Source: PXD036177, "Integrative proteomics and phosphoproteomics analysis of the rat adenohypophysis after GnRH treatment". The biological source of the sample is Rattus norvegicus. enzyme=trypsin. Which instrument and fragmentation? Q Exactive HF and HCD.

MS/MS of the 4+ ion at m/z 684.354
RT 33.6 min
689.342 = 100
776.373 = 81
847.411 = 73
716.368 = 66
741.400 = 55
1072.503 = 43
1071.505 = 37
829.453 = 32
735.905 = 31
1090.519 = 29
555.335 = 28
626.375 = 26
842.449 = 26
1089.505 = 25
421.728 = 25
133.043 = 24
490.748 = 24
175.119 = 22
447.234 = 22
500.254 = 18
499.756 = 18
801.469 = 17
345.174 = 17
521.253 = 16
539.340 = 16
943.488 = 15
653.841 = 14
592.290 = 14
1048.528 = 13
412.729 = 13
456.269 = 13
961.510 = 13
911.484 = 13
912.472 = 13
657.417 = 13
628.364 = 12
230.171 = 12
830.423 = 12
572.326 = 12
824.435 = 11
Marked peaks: y1+ +R = 175.119; y12++ = 628.364; y14++ +TN = 735.905; b4+ = 716.368; b5+ +I = 829.453; b6+ +N = 943.488; intact tag = 230.171
Putative peptide: (tmt)-LEEDINSSM(ox)TNSTAASRPPVTLR
Confidence: highly likely, 90%
Theoretical neutral mass: 2733.3806 Da | Matched intensity: 18% | Protein: Poly(rC) binding protein 1 (Pcbp1, A0A8I6AH91) | Residues: 79-101 | Organism: Rattus norvegicus | Measured neutral mass: 2733.387 Da
Another precursor seems to contribute: (tmt)-PEVADTC(cam)SLASPASVC(cam)R, charge 3, m/z 683.67; its peaks: b2+ = 456.269; y4+ = 521.253; b3+ = 555.335; y5+ = 592.290; b4+ = 626.375; y6+ = 689.342; b5+ = 741.400; y7+ = 776.373; b6+ = 842.449; y8+ = 847.411; b8+ = 1089.505